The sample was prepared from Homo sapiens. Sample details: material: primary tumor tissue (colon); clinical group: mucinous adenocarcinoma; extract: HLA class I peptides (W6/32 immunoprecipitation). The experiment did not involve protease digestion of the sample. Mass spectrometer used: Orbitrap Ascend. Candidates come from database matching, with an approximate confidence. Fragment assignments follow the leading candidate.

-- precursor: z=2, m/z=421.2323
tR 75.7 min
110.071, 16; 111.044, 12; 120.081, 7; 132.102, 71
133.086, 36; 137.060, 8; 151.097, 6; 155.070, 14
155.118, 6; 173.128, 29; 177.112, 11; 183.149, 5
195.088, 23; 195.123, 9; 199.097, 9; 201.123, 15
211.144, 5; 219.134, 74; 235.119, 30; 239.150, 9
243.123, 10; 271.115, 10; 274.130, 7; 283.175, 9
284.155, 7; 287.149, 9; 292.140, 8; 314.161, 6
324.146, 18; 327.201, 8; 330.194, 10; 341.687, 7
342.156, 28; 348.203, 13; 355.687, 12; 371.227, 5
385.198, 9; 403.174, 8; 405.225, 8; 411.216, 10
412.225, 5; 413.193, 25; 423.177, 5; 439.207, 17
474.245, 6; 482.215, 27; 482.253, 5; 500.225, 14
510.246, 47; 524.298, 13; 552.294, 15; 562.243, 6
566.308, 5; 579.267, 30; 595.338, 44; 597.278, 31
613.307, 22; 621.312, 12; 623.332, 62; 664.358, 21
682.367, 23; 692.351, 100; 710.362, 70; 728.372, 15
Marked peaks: y1 +L (132.102) | y2 +S (219.134) | y7 (728.372) | b2 +LP (211.144) | b3 +H (348.203) | b4 +G (405.225) | b5 +F (552.294) | b6 +A (623.332) | b7 +S (710.362) | b7++ (355.687) | y2-H2O (201.123) | y6-H2O (613.307) | b3-H2O (330.194) | b7-H2O (692.351) | a2 (183.149) | a5 (524.298) | a6 (595.338) | a7 (682.367) | prec-H2O++ (412.225) | int(HG) (195.088) | int(PH) (235.119) | int(PHG) (292.140) | int(HGF) (342.156) | int(HGFA) (413.193) | int(PHGF) (439.207) | int(PHGFA) (510.246) | int(PHGFAS) (597.278) | immonium H (110.071) | immonium F (120.081)
Match: LPHGFASL, very strong, 99%
Elemental formula: C40H60N10O10 | Calculated monoisotopic mass: 840.4494 Da | Mass error: +0.8 ppm | Cleavages seen: 7 of 7 | From protein: Endosome/lysosome-associated apoptosis and autophagy regulator 1 (ELAPOR1, Q6UXG2) | Protein positions: 130-137 | Species: Homo sapiens | Precursor neutral mass: 840.450 Da